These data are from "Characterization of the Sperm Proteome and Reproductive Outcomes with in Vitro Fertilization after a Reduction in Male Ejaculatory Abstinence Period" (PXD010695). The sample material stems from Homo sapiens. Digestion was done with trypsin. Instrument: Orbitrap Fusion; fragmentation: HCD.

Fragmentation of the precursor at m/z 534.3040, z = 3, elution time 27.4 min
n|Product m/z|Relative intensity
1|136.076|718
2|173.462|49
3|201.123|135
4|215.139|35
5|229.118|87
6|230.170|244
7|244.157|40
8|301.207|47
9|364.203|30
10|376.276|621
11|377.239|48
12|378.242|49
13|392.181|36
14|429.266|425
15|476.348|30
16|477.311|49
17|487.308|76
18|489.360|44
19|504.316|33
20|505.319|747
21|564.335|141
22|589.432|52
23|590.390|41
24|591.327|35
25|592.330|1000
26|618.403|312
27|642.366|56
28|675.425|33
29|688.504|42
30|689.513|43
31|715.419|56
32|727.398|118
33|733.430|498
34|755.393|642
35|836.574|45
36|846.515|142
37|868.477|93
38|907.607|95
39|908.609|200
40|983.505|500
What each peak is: 376.276 is y1 +K[TMT6plex]; 505.319 is y2 +E; 618.403 is y3 +L; 733.430 is y4 +D; 846.515 is y5 +L; 301.207 is b1 +[TMT6plex]-A; 429.266 is b2 +Q; 592.330 is b3 +Y; 755.393 is b4 +Y; 868.477 is b5 +L; 983.505 is b6 +D; 487.308 is y2-H2O; 244.157 is y2-H2O^2+; 715.419 is y4-H2O; 564.335 is a3; 727.398 is a4; 201.123 is int(LD-CO); 229.118 is int(LD); 392.181 is int(YLD); 136.076 is imm Y; 230.170 is intact tag
Call: [TMT6plex]-AQYYLDLEK[TMT6plex] (confidence 0.99)
Mods: a TMT 6/10/11-plex tag on the N-terminus and a TMT 6/10/11-plex tag on K9 | Chemical formula: C69[13C]8H119N13[15N]2O21 | Calculated mass: 1599.8914 Da | Mass error: -0.8 ppm | Backbone bonds with an ion: 8 of 8 | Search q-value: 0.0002 | Species: Homo sapiens | Observed mass: 1599.890 Da | Stretches of unproven order: none